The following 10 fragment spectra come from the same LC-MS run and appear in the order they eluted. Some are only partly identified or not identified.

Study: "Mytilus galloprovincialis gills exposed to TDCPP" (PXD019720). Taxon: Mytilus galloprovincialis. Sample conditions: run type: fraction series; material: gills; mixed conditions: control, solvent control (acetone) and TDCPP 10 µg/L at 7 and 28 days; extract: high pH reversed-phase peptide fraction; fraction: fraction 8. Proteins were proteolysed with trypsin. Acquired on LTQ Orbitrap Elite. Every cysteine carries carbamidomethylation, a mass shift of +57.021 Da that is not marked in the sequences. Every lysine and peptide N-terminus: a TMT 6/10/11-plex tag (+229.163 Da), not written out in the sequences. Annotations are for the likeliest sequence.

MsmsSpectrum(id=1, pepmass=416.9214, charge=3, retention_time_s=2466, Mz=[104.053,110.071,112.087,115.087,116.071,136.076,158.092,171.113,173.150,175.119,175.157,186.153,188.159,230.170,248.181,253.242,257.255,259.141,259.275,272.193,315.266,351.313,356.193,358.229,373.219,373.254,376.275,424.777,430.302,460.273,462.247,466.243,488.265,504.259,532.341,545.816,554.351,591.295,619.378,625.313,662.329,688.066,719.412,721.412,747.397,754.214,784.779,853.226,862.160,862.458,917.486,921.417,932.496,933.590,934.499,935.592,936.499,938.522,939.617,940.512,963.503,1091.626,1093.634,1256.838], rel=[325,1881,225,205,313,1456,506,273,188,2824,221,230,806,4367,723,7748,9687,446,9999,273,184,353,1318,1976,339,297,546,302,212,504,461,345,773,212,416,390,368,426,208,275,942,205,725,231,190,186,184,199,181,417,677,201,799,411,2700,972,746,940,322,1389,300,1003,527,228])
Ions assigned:
- imm. M, 104.053
- imm. R-NH3, 112.087
- y1-NH3, 158.092
- y1, 175.119
- intact tag, 230.170
- y2-NH3, 259.141
- y3-NH3, 356.193
- y3, 373.219
- b3++, 373.254
- y4, 504.259
- y5, 591.295
- y6, 662.329
Best candidate: KASMPTR
Posterior probability: 90%
Next best: -

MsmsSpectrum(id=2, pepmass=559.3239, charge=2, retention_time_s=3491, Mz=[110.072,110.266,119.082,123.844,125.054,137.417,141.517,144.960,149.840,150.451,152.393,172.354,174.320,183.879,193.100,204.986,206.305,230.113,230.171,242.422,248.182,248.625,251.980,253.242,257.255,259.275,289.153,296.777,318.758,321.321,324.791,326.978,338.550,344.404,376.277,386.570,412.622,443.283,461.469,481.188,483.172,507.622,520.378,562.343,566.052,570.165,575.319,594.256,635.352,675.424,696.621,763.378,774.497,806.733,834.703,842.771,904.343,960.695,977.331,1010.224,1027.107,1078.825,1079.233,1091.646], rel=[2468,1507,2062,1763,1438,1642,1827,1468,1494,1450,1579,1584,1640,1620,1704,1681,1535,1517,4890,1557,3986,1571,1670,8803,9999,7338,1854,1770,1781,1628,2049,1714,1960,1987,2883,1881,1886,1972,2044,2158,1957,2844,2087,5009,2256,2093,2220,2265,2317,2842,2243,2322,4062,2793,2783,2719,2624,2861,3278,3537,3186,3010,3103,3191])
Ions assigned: none made
Best candidate: unassigned

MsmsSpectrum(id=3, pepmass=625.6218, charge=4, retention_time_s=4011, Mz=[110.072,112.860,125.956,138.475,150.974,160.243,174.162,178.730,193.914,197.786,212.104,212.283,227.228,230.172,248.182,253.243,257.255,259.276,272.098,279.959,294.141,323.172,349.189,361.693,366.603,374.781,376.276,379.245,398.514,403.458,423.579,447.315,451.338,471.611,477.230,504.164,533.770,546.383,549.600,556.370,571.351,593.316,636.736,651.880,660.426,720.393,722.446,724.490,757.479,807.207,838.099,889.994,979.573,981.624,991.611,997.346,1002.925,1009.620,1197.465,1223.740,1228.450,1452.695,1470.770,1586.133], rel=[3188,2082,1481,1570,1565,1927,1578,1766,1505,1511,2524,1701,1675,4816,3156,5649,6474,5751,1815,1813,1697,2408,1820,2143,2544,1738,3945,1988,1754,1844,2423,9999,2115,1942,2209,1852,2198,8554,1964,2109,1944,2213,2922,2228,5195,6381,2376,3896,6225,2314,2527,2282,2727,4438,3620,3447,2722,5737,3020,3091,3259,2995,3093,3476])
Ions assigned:
- imm. H, 110.072
- intact tag, 230.172
- PPGA internal, 323.172
- PPPG internal, 349.189
- y1, 376.276
- y5++, 379.245
- y2, 447.315
- y3, 546.383
- y4, 660.426
- b2, 724.490
- y5, 757.479
- a5, 981.624
- b5-H2O, 991.611
- b5, 1009.620
Best candidate: KHPSTPPPGAVTNPNVAK
Posterior probability: 90%
Next best: -

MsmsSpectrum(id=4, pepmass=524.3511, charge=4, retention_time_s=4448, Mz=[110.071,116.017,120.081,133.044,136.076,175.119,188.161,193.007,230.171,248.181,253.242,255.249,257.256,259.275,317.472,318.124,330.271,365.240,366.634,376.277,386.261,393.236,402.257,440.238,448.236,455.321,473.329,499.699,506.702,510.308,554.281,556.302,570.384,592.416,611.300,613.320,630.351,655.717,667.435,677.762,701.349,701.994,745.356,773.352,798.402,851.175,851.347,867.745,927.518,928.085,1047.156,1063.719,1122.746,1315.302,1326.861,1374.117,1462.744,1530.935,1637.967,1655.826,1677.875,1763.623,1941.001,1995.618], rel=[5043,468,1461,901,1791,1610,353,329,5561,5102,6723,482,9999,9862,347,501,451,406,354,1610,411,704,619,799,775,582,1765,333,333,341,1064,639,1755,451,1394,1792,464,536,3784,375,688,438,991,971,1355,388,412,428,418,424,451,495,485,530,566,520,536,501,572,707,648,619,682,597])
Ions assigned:
- intact tag, 230.171
- y1, 376.277
- b2, 402.257
- y2-H2O, 455.321
- y2, 473.329
- y3, 570.384
- y4, 667.435
Best candidate: ATITKPKPPPK
Posterior probability: 90%
Next best: -

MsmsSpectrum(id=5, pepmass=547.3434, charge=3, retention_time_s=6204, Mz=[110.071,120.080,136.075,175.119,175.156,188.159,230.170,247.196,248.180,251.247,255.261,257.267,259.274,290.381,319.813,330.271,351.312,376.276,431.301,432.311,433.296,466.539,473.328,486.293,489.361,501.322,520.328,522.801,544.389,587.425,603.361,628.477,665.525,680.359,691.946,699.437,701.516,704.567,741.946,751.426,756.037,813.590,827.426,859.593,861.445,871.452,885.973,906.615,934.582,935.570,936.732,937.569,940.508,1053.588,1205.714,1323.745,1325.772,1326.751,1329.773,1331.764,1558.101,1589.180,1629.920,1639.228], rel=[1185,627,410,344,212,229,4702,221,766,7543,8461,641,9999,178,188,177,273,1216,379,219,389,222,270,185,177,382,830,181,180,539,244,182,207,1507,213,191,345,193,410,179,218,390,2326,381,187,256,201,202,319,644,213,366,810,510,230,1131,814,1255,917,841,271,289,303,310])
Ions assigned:
- imm. F, 120.080
- intact tag, 230.170
- y1, 376.276
- y2, 433.296
- y3, 520.328
- b1, 587.425
- y4, 680.359
- b3, 813.590
- y5, 827.426
- y6, 940.508
- y7, 1053.588
Best candidate: KLIFCSGK
Posterior probability: 99%
Next best: -

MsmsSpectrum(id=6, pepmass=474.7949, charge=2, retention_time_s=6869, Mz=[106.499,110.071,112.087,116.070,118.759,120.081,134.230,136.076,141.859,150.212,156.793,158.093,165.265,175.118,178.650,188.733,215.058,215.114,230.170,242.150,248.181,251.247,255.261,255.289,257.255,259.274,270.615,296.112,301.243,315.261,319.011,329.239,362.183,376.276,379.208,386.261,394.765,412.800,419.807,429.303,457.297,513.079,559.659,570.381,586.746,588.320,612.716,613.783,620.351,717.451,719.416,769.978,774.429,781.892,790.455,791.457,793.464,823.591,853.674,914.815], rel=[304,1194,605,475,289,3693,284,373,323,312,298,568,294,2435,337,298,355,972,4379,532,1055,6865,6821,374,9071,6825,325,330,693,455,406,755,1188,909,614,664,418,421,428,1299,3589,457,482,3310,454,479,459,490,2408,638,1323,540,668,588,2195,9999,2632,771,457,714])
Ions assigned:
- imm. R-NH3, 112.087
- imm. F, 120.081
- y1-NH3, 158.093
- y1, 175.118
- y2-NH3, 215.114
- intact tag, 230.170
- GAL internal, 242.150
- a1, 301.243
- b1, 329.239
- y3-NH3, 362.183
- y3, 379.208
- b2, 386.261
- a3, 429.303
- b3, 457.297
- b4, 570.381
- y6, 620.351
- b5, 717.451
Best candidate: VGALFGR
Posterior probability: 75%
Next best: -

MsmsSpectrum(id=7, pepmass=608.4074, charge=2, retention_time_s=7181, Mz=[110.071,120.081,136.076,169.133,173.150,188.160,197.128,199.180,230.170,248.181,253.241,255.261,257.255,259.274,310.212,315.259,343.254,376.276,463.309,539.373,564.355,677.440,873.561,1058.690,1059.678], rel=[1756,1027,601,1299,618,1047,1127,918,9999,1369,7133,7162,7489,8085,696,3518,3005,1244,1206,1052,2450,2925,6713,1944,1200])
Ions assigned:
- intact tag, 230.170
- PVI internal, 310.212
- a1, 315.259
- b1, 343.254
- y1, 376.276
- y2, 463.309
- b3, 539.373
- y3, 564.355
- y4, 677.440
- y6, 873.561
Best candidate: LPVITSK
Posterior probability: 40%
Next best: IPVITSK (40%)

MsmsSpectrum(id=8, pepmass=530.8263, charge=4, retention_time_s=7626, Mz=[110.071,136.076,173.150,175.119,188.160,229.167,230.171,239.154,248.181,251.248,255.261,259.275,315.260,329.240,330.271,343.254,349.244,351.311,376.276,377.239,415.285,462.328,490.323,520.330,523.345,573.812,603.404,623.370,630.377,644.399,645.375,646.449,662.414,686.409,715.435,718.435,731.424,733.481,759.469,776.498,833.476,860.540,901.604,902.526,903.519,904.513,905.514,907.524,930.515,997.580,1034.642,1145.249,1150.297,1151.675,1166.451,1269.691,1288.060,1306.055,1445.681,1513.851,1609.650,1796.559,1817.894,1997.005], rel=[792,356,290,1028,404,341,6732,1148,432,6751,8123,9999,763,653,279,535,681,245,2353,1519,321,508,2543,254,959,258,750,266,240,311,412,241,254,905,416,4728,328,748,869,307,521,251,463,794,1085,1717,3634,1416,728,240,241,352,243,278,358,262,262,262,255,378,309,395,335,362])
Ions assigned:
- y1, 175.119
- intact tag, 230.171
- a1, 349.244
- b1, 377.239
- a2, 462.328
- b2, 490.323
- b3, 603.404
- y7-H2O++, 644.399
- y3-NH3, 662.414
- b4, 718.435
- y4-NH3, 759.469
- y4, 776.498
- b6, 930.515
Best candidate: FLIDPDGKPFKR
Posterior probability: 95%
Next best: -

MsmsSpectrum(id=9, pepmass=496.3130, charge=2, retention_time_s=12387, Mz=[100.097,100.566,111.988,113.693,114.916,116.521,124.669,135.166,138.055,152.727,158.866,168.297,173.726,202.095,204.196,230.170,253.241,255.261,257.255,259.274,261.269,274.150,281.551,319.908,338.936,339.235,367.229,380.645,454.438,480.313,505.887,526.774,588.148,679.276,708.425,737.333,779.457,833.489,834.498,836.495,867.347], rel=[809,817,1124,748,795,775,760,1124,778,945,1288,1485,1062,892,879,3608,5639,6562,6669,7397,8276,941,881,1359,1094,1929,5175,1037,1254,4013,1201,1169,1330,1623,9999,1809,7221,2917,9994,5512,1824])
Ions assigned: none made
Best candidate: none found

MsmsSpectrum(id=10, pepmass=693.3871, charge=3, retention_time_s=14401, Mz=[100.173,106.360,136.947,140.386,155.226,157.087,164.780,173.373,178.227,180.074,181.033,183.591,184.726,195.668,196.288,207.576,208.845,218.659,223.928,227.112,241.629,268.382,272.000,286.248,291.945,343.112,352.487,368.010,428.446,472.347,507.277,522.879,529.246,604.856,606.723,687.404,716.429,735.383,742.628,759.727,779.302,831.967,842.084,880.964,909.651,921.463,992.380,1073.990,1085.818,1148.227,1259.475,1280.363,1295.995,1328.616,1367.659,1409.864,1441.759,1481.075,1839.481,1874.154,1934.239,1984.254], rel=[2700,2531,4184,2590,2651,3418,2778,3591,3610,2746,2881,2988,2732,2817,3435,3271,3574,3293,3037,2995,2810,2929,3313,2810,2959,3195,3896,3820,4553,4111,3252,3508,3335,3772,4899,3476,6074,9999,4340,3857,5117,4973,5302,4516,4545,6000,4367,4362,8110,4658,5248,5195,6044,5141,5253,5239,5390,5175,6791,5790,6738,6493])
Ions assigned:
- b2, 507.277
- y4, 716.429
- b4, 735.383
- b5, 921.463
- b10-H2O, 1441.759
Best candidate: NYLDWLTNLPWGK
Posterior probability: 55%
Next best: -